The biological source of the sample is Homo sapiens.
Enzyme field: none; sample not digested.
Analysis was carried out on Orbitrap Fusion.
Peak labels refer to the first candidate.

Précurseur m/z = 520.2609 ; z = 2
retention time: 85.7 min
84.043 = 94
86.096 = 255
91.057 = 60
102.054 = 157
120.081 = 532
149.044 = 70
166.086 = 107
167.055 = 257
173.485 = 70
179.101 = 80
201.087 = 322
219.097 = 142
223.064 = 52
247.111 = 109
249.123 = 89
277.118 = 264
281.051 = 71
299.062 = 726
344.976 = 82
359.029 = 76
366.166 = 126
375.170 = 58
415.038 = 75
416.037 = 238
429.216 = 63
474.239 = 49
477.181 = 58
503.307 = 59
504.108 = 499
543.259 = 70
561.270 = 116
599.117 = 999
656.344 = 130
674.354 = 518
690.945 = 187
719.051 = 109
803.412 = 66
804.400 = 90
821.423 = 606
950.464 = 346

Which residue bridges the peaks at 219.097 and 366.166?
With a residue mass of 147.068, phenylalanine (F) matches the gap of 147.069.

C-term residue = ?
That is alanine (A).

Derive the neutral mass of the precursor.
The calculation (m/z − 1.00728) × 2 returns 1038.507 Da.

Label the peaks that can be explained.
b7 at 821.423, immonium F at 120.081, b6 at 674.354, b8 at 950.464, y2-H2O at 201.087, int(FE) at 277.118, immonium L/I at 86.096, immonium E at 102.054, y2 at 219.097, b6-H2O at 656.344, y3 at 366.166, b5 at 561.270, b2 at 247.111, b7-NH3 at 804.400, int(FE-CO) at 249.123, b5-H2O at 543.259, b7-H2O at 803.412, int(M(ox)IN) at 375.170, b4 at 474.239

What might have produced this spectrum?
VM(ox)INSIFEA
Assignment confidence: 0.99
Alternative assignments: none found